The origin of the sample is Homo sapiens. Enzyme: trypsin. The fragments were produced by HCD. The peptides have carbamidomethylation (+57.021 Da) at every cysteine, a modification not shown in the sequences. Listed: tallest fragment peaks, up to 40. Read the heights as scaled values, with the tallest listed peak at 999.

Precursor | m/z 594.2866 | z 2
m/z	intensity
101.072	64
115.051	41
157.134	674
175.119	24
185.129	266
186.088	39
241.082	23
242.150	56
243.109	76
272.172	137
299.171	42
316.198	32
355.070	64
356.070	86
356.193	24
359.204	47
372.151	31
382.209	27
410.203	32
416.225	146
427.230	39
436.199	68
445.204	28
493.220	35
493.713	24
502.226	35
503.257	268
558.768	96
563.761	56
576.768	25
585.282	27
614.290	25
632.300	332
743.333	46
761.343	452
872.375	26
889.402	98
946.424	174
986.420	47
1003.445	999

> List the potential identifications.
#1 ALGGQEESGSPR	high

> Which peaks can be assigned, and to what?
101.072 imm. Q, 115.051 internal-GG, 157.134 a(2), 175.119 y(1), 185.129 b(2), 186.088 internal-GQ, 242.150 b(3), 243.109 internal-GGQ, 272.172 y(2), 299.171 b(4), 356.193 internal-LGGQ, 359.204 y(3), 372.151 internal-GGQE, 410.203 b(5)-NH3, 416.225 y(4), 427.230 b(5), 436.199 y(8)-H2O++, 445.204 y(8)++, 493.220 y(10)-H2O++, 493.713 y(10)-NH3++, 502.226 y(10)++, 503.257 y(5), 558.768 y(11)++, 585.282 precursor-H2O++, 614.290 y(6)-H2O, 632.300 y(6), 743.333 y(7)-H2O, 761.343 y(7), 872.375 y(8)-NH3, 889.402 y(8), 946.424 y(9), 986.420 y(10)-NH3, 1003.445 y(10)

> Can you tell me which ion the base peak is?
The peak at m/z 1003.445 is y(10): the last 10 residues (GGQEESGSPR), charge 1+.

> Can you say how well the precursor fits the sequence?
From the calculated m/z, 594.2862, an error of +0.7 ppm follows.